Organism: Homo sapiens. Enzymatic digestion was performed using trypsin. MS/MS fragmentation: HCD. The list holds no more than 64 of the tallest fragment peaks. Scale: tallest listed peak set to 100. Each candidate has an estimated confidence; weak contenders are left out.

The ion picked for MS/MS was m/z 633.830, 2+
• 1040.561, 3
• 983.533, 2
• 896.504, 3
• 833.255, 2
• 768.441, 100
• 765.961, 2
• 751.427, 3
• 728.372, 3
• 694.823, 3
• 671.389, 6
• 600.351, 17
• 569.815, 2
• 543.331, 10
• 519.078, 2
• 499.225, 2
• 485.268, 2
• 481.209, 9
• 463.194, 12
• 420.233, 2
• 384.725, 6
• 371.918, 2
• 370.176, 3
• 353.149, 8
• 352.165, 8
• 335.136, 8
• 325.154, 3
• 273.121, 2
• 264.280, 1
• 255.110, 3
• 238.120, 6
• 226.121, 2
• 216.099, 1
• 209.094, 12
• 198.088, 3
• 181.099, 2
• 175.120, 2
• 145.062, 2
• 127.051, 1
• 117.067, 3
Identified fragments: 117.067 = int. GS-CO, 127.051 = int. GS-H2O, 145.062 = int. GS, 175.120 = y(1), 198.088 = int. SQ-H2O, 209.094 = b(2)-H2O, 216.099 = int. SQ, 226.121 = int. QP, 255.110 = int. GSQ-H2O, 273.121 = int. GSQ, 353.149 = b(4)-H2O, 370.176 = int. PGSQ, 384.725 = y(8)^2+, 481.209 = b(5)-H2O, 499.225 = b(5), 543.331 = y(5), 600.351 = y(6), 671.389 = y(7), 768.441 = y(8), 896.504 = y(9), 983.533 = y(10), 1040.561 = y(11)
Assignment: EPGSQPAGPASLR
Confidence in the match: firm
Modified residues: none
Protein: Fanconi anemia core complex-associated protein 100 (FAAP100, Q0VG06)
Protein's organism: Homo sapiens
Precursor neutral mass: 1265.645 Da